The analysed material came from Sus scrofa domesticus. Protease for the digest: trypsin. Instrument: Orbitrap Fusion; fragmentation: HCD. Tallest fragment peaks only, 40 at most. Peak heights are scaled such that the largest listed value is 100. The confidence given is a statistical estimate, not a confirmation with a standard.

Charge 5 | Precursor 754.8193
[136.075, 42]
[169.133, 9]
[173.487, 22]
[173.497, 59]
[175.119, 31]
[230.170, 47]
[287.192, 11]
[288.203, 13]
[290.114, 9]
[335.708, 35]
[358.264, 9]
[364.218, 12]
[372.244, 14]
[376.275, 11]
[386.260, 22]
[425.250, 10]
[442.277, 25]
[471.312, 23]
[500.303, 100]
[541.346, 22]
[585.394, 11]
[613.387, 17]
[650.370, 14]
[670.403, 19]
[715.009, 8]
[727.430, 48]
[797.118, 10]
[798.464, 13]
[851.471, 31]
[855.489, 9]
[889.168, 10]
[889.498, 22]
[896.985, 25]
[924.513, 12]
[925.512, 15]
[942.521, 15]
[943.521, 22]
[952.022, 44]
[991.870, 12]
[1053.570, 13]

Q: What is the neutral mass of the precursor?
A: Taking the proton mass 1.00728 off the m/z and then multiplying by 5 gives 3769.060 Da.

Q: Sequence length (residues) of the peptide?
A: Peptide length = 32 residues.

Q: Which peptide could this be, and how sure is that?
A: [+229.1629]-GVNIGGAGSYIYEK[+229.1629]PSAERPQVTGPIEVPVAR
Confidence in the match: confident

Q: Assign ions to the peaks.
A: 136.08 -> imm Y; 175.12 -> y1; 230.17 -> tag ion; 287.19 -> b1; 358.26 -> a2; 386.26 -> b2; 425.25 -> y4-NH3; 442.28 -> y4; 500.30 -> b3; 541.35 -> y5; 585.39 -> a4; 613.39 -> b4; 650.37 -> int. YEK[+229.1629]; 670.40 -> b5; 727.43 -> b6; 797.12 -> y20^3; 798.46 -> b7; 851.47 -> y21^3; 855.49 -> b8; 889.17 -> y22^3; 889.50 -> y22^3 iso1; 924.51 -> b9-H2O; 942.52 -> b9; 943.52 -> y23^3; 952.02 -> y18^2; 1053.57 -> b17-NH3^2

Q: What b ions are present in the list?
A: b1, b2, b3, b4, b5, b6, b7, b8 and b9.